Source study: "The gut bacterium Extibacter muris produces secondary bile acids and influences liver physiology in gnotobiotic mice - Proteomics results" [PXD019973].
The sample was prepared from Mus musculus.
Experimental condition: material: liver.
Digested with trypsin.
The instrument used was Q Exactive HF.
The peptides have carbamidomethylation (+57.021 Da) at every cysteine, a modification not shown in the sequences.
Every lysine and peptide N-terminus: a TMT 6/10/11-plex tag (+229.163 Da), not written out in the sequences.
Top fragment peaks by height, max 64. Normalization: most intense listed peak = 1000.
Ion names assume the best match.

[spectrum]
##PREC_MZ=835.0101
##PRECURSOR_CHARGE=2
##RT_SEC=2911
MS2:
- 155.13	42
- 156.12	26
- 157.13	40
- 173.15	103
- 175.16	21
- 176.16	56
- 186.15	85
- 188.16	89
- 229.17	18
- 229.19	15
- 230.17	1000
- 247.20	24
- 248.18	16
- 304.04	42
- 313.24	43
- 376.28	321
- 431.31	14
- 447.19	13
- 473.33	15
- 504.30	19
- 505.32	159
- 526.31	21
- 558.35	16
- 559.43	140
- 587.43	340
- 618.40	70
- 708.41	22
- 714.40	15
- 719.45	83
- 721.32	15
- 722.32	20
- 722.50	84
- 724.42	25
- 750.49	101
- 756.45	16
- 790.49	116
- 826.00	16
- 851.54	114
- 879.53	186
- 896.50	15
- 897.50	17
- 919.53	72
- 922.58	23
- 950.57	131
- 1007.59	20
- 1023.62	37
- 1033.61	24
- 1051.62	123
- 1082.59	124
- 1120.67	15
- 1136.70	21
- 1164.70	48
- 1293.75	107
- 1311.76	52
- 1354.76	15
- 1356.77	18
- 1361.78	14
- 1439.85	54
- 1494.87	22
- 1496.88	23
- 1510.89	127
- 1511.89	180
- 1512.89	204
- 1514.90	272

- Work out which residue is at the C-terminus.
  Residue: lysine (K).

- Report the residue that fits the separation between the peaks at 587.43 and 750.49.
  The residue mass of tyrosine (Y) is 163.06, which matches the gap of 163.06.

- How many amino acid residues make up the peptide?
  8 amino acid residues.

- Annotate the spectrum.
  {"intact tag": 230.17, "y(1)": 376.28, "y(2)": 505.32, "b(5)++": 526.31, "a(1)": 559.43, "b(1)": 587.43, "y(3)": 618.40, "y(4)": 719.45, "a(2)": 722.50, "b(2)": 750.49, "y(5)": 790.49, "parent-H2O++": 826.00, "a(3)": 851.54, "b(3)": 879.53, "y(6)": 919.53, "a(4)": 922.58, "b(4)": 950.57, "a(5)": 1023.62, "b(5)-H2O": 1033.61, "b(5)": 1051.62, "y(7)": 1082.59, "a(6)": 1136.70, "b(6)": 1164.70, "b(7)": 1293.75}

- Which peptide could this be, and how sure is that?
  KYEATLEK
Match confidence: firm

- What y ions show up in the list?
  y1, y2, y3, y4, y5, y6 and y7.

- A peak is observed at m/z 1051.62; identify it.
  It is b(5) at m/z 1051.62: the first 5 residues (KYEAT), charge 1+.